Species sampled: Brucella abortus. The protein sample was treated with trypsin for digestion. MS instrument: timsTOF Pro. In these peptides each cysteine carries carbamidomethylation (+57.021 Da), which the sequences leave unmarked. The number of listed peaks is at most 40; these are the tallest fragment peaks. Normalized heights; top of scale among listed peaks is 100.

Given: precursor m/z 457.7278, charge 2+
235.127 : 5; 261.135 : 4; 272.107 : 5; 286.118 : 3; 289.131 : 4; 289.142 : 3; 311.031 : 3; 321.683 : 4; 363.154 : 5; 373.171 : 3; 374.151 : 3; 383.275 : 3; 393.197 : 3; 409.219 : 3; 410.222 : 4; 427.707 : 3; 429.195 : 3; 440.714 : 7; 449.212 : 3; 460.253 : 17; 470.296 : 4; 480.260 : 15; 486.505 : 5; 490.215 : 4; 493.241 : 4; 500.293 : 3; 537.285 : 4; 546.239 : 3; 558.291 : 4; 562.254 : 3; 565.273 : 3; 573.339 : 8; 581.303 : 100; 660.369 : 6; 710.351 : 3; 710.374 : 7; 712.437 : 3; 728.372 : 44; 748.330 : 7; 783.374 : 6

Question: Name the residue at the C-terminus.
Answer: Arginine (R)

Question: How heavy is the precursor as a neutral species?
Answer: Neutral mass: 913.441 Da; formula: (m/z − 1.00728) × 2.

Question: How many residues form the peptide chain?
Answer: 7 residues in total.

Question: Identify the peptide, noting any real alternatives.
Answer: WFTAAYR [near certain]

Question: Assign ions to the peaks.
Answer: 581.303 [y5] | 728.372 [y6] | 480.260 [y4] | 409.219 [y3] | 710.351 [y6-H2O] | 449.212 [p-NH3^2]

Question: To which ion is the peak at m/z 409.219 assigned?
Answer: The peak at m/z 409.219 is the ion y3, which here means the last 3 residues (AYR), charge 1+.